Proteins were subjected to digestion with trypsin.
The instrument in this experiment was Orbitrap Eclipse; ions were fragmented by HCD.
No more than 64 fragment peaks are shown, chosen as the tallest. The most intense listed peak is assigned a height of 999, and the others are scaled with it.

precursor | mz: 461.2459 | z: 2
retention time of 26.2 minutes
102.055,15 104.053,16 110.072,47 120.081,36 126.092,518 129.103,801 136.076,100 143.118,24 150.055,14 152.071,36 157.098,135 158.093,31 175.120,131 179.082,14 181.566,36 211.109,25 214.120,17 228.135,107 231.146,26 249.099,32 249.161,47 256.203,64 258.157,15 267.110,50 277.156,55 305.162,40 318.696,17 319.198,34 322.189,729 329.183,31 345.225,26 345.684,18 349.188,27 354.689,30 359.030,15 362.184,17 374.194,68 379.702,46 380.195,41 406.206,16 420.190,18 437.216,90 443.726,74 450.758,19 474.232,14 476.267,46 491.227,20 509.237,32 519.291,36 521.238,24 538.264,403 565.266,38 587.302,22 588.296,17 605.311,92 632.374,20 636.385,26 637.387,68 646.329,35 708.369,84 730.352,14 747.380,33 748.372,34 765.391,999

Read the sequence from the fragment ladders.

Precursor (2+) at m/z 461.2459: neutral mass 920.477 Da.

Here is the y series, read from the C-terminus and starting from water plus a proton (19.018):
y1 175.120: +156.102 = R
y2 322.189: +147.069 = F
y3 437.216: +115.027 = D
y4 538.264: +101.048 = T
y? 708.369: +170.105 = a gap consistent with A + V, or G + L/I
y? 765.391: +57.022 = G
Spacing between the final y ion and MH+: 156.09 = a gap consistent with R, or G + V

Series: b; read from: N-terminus; start: a proton (1.007):
b? 157.098: +156.091 = a gap consistent with R, or G + V
b? 214.120: +57.022 = G

The steps fix {156.091}G{170.105}TDFR, where a mass stands for residues that they leave open.

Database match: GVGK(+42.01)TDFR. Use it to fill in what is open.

GV accounts for the 156.091 gap (calc. 156.090).
K(+42.01) accounts for the 170.105 gap (calc. 170.106).
Peptide mass: 920.472 Da (calculated).

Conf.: almost certain, 99%
Fragment matches: 120.081 is imm(F) | 126.092 is imm(K(ac)-NH3) | 129.103 is a2 | 143.118 is imm(K(ac)) | 157.098 is b2 | 158.093 is y1-NH3 | 175.120 is y1 | 214.120 is b3 | 228.135 is int. GK(+42.01) | 305.162 is y2-NH3 | 322.189 is y2 | 329.183 is int. GK(+42.01)T | 345.684 is y5-H2O²⁺ | 354.689 is y5²⁺ | 420.190 is y3-NH3 | 437.216 is y3 | 521.238 is y4-NH3 | 538.264 is y4 | 708.369 is y5 | 748.372 is y6-NH3 | 765.391 is y6